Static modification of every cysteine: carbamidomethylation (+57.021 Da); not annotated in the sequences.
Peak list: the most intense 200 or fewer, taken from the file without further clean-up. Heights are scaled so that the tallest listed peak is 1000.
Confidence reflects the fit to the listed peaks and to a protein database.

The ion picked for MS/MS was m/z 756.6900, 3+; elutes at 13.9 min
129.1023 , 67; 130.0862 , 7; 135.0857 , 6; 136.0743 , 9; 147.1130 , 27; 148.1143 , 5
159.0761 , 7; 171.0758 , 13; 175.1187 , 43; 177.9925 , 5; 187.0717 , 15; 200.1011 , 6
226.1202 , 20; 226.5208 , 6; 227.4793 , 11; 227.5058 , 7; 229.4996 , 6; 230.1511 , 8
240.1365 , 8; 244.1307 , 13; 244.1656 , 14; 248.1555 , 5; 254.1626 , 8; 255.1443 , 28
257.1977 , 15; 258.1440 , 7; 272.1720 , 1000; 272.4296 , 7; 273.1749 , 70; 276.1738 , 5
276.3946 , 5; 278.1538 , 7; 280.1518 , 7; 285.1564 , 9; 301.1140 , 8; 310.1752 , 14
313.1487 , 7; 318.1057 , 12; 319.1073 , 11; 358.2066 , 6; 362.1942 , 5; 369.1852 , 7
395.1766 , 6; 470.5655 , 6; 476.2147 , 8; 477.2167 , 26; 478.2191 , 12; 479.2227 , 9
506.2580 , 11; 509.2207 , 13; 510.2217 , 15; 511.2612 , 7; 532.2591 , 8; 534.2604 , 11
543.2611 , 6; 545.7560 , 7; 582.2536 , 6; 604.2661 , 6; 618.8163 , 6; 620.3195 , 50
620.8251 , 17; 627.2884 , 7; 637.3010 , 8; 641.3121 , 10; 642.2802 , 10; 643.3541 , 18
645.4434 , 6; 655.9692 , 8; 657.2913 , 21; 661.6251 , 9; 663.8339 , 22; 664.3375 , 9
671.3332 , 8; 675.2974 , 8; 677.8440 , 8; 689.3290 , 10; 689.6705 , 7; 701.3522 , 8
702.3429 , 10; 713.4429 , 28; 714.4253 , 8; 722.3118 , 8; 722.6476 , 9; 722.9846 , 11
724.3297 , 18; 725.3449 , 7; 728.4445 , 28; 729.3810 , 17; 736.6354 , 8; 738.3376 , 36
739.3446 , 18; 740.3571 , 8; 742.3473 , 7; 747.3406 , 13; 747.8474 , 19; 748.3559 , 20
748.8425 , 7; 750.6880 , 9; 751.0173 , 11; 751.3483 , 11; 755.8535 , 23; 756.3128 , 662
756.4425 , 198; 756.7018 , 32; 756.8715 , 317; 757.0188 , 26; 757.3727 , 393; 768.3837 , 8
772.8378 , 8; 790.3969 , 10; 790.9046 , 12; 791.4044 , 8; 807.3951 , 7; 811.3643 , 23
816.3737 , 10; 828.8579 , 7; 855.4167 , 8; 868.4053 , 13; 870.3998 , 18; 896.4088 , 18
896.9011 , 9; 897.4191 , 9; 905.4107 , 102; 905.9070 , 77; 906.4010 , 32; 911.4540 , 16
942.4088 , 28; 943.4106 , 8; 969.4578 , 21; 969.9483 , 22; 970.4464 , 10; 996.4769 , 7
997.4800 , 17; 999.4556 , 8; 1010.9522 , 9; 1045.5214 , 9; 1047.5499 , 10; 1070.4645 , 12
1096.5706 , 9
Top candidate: SDKKPDREEIQMSSMGSNTK, fairly high
Modified residues: none | Calculated monoisotopic mass: 2267.0522 Da | Cleavages seen: 12 of 19 | Source protein: Catenin delta 1 (CTNND1, A0ABI0NUK1) | Protein positions: 873-892 | Species: Bos taurus | Precursor neutral mass: 2267.048 Da
Peak assignments: 129.1023 [y1-H2O] | 130.0862 [y1-NH3] | 147.1130 [y1] | 148.1143 [y1 iso1] | 230.1511 [y2-H2O] | 313.1487 [b3-H2O] | 506.2580 [y5] | 534.2604 [b9-H2O^2] | 543.2611 [b9^2] | 637.3010 [y6] | 663.8339 [b11^2] | 664.3375 [b11^2 iso1] | 671.3332 [b6] | 724.3297 [y7] | 750.6880 [parent-H2O^3] | 751.0173 [parent-H2O^3 iso1] | 751.3483 [parent-H2O^3 iso2] | 811.3643 [y8] | 896.4088 [y16-H2O^2] | 905.4107 [y16^2] | 905.9070 [y16^2 iso1] | 906.4010 [y16^2 iso2] | 942.4088 [y9] | 943.4106 [y9 iso1] | 969.4578 [y17^2] | 1010.9522 [b18^2] | 1070.4645 [y10]

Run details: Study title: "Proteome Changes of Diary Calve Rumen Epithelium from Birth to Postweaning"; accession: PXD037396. Species: Bos taurus. Sample conditions: strain: Holstein; material: rumen epithelium. Digestion protease: trypsin. MS2 spectra: HCD, acquired on Q Exactive HF.